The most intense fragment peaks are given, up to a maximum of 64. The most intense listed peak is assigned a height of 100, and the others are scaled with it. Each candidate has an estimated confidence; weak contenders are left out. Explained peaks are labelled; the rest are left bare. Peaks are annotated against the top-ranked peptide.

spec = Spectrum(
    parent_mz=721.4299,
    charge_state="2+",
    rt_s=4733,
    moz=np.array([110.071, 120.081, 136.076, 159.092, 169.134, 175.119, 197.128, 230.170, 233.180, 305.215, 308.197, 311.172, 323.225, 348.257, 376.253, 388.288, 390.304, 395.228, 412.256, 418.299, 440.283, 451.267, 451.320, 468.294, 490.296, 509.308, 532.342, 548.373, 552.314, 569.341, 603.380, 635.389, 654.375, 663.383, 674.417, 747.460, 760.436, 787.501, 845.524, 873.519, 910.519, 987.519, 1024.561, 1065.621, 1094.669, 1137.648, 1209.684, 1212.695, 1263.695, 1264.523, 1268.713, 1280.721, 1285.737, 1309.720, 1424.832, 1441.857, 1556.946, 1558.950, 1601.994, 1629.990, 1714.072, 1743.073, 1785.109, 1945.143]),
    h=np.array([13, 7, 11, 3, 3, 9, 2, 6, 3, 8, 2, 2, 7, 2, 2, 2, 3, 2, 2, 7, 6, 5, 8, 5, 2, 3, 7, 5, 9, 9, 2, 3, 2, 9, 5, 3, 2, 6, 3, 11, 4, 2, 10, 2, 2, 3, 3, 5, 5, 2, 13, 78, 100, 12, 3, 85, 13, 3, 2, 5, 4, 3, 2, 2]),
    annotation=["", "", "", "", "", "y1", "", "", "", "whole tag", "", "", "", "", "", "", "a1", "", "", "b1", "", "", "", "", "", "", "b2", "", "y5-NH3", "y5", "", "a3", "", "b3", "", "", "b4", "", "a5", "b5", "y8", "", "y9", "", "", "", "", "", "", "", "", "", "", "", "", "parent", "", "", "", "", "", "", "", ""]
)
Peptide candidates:
1. (+304.21)-LNMPLPPISR, 90%
Modified residues: a TMTpro tag on the N-terminus; Formula: C59[13C]7H113N15[15N]2O16S; Calculated mass: 1440.8447 Da; Error: +0.3 ppm; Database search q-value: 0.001; Observed mass: 1440.845 Da

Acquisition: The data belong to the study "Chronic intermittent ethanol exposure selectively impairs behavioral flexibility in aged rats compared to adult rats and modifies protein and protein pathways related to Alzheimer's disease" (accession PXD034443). Organism(s): Rattus norvegicus. Experimental condition: material: hippocampus; time: young adult (8 weeks old at start); tmt mix: ethanol gavage and water gavage rats; fraction: 18. Enzyme: trypsin. Analysis was carried out on Q Exactive HF.